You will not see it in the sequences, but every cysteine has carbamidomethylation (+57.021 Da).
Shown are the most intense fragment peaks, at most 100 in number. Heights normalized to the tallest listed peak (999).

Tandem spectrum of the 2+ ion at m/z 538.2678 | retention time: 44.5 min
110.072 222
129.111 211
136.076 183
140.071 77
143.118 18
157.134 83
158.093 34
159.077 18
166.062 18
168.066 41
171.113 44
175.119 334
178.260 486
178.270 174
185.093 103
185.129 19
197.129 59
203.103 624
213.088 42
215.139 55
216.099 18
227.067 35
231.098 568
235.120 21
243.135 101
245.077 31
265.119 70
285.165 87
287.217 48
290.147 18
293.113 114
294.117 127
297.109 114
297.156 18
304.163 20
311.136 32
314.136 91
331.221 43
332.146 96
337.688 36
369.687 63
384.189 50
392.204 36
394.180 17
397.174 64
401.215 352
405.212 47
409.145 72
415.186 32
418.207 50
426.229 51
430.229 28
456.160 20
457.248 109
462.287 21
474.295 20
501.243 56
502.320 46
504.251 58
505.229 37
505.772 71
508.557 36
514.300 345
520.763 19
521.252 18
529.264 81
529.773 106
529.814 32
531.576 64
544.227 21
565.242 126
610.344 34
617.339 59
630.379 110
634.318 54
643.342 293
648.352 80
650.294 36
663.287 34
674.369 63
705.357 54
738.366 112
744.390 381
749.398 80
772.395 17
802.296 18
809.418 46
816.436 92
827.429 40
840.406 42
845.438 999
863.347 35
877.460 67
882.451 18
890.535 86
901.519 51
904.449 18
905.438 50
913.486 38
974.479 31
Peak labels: y1 +R (175.119) | y2 +E (304.163) | y3 +P (401.215) | y4 +L (514.300) | y5 +E (643.342) | y6 +T (744.390) | y7 +T (845.438) | y8 +E (974.479) | b2 +TE (231.098) | b3 +T (332.146) | y1-17 (158.093) | y3-17 (384.189) | y7-18 (827.429) | b2-18 (213.088) | b3-18 (314.136) | b4-18 (415.186) | b5-18 (544.227) | a2 (203.103) | p-18(2+) (529.264) | int EL-28 (215.139) | int EL (243.135)
Peptide: TETTELPER
ID confidence: 0.99
Competing matches: none close
Modifications: none | Calculated monoisotopic mass: 1074.5193 Da | Share of listed intensity explained: 47% | Cleavages seen: 8 of 8 | From protein: Electron transfer flavoprotein-ubiquinone oxidoreductase (etf, Q2KAM3) | Location: 2-10 | Protein's organism: Rhizobium etli | Measured neutral mass: 1074.521 Da | Order not shown by the fragments: none
Further peaks fit a co-eluting peptide: YPAQLSGGQR/2 at m/z 538.78, with y5 (504.251) | y6 (617.339) | y8 (816.436) | y9 (913.486)

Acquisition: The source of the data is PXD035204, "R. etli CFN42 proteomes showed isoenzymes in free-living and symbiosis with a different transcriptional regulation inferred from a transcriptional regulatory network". Material from Rhizobium etli CFN 42 was analysed. Comparative proteomics of Rhizobium etli CFN42 grown free-living for 6 h in ammonium-succinate minimal medium versus bacteroids isolated from Phaseolus vulgaris nodules at 18 days post-inoculation. Protein profiles were used to identify condition-specific isoenzymes and to infer transcriptional regulatory networks for each state. Conditions of this sample: strain: CFN42; material: free-living cells; setting: free-living culture; time: 6 h growth; medium: minimal medium with ammonium chloride and succinate. Enzyme: trypsin. Fragmentation: HCD; instrument: LTQ.